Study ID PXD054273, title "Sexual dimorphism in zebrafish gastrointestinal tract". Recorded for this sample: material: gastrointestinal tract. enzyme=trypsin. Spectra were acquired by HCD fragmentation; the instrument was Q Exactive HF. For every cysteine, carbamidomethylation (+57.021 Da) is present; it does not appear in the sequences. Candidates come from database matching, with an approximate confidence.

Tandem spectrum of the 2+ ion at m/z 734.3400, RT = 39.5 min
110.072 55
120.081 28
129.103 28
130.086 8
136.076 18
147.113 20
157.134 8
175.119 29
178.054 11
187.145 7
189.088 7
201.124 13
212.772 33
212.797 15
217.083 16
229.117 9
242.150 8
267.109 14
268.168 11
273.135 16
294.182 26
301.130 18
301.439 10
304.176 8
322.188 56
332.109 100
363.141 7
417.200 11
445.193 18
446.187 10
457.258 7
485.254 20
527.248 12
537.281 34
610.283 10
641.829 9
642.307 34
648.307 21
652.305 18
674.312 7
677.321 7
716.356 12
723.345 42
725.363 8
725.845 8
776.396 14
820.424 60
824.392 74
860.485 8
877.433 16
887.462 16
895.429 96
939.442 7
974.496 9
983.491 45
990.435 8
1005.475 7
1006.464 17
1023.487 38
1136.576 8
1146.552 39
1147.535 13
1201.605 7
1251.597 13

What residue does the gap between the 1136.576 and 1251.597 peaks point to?
The observed gap, 115.021, agrees with the residue mass of aspartate (D), 115.027.

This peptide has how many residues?
A total of 13 residues.

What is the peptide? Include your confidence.
TDDLQATADSFQR
Reliability: high, 99%

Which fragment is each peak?
120.081 Imm-F; 175.119 y1; 189.088 a2; 201.124 internal DL-CO; 217.083 b2; 229.117 internal DL; 242.150 internal LQ; 332.109 b3; 417.200 a4; 445.193 b4; 537.281 y4; 652.305 y5; 723.345 y6; 824.392 y7; 895.429 y8; 1005.475 y9-H2O; 1006.464 y9-NH3; 1023.487 y9; 1136.576 y10; 1251.597 y11